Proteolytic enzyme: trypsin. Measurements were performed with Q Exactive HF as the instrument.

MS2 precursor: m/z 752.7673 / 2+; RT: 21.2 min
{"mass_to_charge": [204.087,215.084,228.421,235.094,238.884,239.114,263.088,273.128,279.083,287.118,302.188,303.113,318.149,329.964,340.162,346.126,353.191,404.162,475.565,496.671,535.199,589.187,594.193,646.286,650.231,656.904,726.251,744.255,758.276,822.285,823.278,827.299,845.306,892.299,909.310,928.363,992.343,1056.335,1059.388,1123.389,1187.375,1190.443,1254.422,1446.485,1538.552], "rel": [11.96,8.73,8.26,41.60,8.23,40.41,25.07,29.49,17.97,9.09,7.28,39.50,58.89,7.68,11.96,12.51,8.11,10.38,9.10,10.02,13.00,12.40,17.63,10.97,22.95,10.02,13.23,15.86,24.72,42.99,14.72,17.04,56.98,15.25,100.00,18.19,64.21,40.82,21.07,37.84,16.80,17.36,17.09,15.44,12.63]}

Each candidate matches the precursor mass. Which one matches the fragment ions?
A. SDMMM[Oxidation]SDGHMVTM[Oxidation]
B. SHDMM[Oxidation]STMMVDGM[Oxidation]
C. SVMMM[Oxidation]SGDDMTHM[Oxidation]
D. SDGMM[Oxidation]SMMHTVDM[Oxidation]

Result: C, SVMMM[Oxidation]SGDDMTHM[Oxidation]. Per candidate, the matched b and y ions number 0 for A, 0 for B, 10 for C and 0 for D.

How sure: 95%
Fragment ions: {"303.113": "y(2)", "404.162": "y(3)", "535.199": "y(4)", "650.231": "y(5)", "822.285": "y(7)", "909.310": "y(8)", "1056.335": "y(9)", "1187.375": "y(10)", "594.193": "y(10)^2+", "318.149": "b(3)", "239.114": "y(2)-64", "340.162": "y(3)-64", "758.276": "y(7)-64", "845.306": "y(8)-64", "992.343": "y(9)-64", "1123.389": "y(10)-64", "1254.422": "y(11)-64", "744.255": "p-17^2+"}